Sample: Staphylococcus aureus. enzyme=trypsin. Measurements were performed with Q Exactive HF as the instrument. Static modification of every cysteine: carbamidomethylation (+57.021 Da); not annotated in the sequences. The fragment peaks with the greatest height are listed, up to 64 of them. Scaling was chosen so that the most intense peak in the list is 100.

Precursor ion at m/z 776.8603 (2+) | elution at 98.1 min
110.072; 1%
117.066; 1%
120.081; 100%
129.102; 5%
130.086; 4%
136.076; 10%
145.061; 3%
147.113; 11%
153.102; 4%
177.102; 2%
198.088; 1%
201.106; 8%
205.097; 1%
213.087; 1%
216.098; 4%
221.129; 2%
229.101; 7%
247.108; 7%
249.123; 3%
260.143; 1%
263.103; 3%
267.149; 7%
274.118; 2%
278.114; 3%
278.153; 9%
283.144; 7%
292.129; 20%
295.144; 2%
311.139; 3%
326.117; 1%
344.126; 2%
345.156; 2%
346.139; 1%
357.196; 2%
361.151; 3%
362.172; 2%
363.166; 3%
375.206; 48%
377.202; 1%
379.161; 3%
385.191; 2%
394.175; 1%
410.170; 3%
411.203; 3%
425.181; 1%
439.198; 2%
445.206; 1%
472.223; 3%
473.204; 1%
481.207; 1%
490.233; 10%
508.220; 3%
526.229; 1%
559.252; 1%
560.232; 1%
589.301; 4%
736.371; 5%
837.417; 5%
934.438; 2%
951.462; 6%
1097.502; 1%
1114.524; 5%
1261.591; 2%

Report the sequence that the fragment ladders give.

With a charge of 2+, the precursor at m/z 776.8603 amounts to 1551.706 Da as a neutral molecule.

y-ion series, C-terminus onward, starting at 19.018 (water plus a proton):
y1 147.113: +128.095 = K
y2 278.153: +131.040 = M
y3 375.206: +97.053 = P
y4 490.233: +115.027 = D
y5 589.301: +99.068 = V
y6 736.371: +147.070 = F
y7 837.417: +101.046 = T
y8 951.462: +114.045 = N
y9 1114.524: +163.062 = Y
y10 1261.591: +147.067 = F
What is left from the last y ion to MH+: 291.12 = a gap, perhaps Q + Y

Series: b; read from: N-terminus; start: a proton (1.007):
b2 145.061: +144.054 = a gap, perhaps G + S
b3 292.129: +147.068 = F
b4 439.198: +147.069 = F

The steps fix [gap 144.054]FFYNTFVDPMK, where a mass stands for residues that they leave open.

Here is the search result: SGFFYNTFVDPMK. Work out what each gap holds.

144.054: SG, 144.053 by calculation
Calculated mass 1551.707 Da; observed 1551.706 Da.

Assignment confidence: 99%
Marked peaks: {"a2": 117.066, "immonium F": 120.081, "y1-H2O": 129.102, "y1-NH3": 130.086, "immonium Y": 136.076, "b2": 145.061, "y1": 147.113, "internal GF-CO": 177.102, "internal NT-H2O": 198.088, "internal PM-CO": 201.106, "internal GF": 205.097, "internal DP": 213.087, "internal NT": 216.098, "internal TF-CO": 221.129, "internal PM": 229.101, "internal TF": 249.123, "y2-H2O": 260.143, "internal FF-CO": 267.149, "b3-H2O": 274.118, "internal YN": 278.114, "y2": 278.153, "internal FY-CO": 283.144, "b3": 292.129, "internal FF": 295.144, "internal FY": 311.139, "internal DPM": 344.126, "internal NTF-H2O": 345.156, "y3-H2O": 357.196, "internal YNT-H2O": 361.151, "internal FVD": 362.172, "internal NTF": 363.166, "y3": 375.206, "internal YNT": 379.161, "a4": 411.203, "internal FYN": 425.181, "b4": 439.198, "y4-H2O": 472.223, "y4-NH3": 473.204, "y4": 490.233, "internal FYNT": 526.229, "y5": 589.301, "y6": 736.371, "y7": 837.417, "y8-NH3": 934.438, "y8": 951.462, "y9-NH3": 1097.502, "y9": 1114.524, "y10": 1261.591}